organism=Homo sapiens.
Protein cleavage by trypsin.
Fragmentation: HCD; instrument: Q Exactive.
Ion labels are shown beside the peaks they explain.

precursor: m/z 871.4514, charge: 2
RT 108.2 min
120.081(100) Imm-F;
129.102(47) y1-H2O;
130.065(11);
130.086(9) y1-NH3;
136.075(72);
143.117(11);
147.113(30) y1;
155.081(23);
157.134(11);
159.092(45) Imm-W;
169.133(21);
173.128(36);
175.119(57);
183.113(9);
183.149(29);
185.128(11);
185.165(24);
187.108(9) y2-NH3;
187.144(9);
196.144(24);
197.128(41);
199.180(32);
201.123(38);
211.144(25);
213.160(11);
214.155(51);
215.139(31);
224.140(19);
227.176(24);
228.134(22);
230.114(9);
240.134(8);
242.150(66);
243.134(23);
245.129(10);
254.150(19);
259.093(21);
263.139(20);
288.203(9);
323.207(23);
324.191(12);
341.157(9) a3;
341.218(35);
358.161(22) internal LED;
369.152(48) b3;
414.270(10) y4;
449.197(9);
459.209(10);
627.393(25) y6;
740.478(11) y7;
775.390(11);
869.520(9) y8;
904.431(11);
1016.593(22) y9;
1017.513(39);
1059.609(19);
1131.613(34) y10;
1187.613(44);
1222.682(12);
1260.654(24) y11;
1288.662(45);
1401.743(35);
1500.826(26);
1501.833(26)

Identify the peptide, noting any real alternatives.
[Gln->pyro-Glu]-QWALEDFEIGRPLGK (almost certain, 99%)

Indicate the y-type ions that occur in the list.
y1, y4, y6, y7, y8, y9, y10 and y11.

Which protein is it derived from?
Aurora kinase A (AURKA, O14965), residues 127 to 141.

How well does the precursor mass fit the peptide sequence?
The theoretical m/z is 871.4490, which gives an error of +2.7 ppm.

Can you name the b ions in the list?
b3.